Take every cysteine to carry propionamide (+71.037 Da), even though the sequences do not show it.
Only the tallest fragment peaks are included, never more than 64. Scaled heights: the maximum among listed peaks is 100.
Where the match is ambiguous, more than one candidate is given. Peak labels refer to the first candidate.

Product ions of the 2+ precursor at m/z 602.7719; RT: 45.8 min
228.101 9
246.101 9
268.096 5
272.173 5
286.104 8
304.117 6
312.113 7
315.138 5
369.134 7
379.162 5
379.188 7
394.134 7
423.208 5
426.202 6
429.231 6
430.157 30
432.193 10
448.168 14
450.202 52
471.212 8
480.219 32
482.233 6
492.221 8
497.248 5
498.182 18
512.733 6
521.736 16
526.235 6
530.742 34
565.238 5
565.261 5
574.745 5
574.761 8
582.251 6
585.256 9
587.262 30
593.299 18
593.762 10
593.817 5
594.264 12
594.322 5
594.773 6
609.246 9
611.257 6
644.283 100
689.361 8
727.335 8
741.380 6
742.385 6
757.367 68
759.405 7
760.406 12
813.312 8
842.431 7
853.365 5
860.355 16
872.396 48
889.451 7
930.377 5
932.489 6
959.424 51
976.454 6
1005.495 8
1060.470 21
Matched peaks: y3 450.202, y4 587.262, y5 644.283, y6 757.367, y6++ 379.188, y7 872.396, y8 959.424, y8++ 480.219, y9 1060.470, y9++ 530.742, b5 448.168, y3-H2O 432.193, y8-H2O++ 471.212, y9-H2O++ 521.736, b3-H2O 228.101, b5-H2O 430.157, precursor-H2O++ 593.762, internal TSD-H2O 286.104, internal TSD 304.117, internal HC 312.113, internal GHC 369.134, precursor-H2O++ isotope 594.264
Matches:
1. GSTSDLGHCEK, 0.99
Modified residues: only the fixed ones
Chemical formula: C47H77N15O20S
Calculated mass: 1203.5190 Da
Matched intensity: 65%
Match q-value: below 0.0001
Protein match: Bifunctional phosphoribosylaminoimidazole carboxylase/phosphoribosylaminoimidazole succinocarboxamide synthetase (PAICS, P22234)
Location: 273-283

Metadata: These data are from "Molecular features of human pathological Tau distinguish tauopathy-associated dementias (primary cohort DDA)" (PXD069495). The sample originates from Homo sapiens. Recorded for this sample: material: cerebral cortex; clinical group: chronic traumatic encephalopathy; extract: sarkosyl-insoluble fraction. Enzyme: trypsin. Instrument used: timsTOF Pro.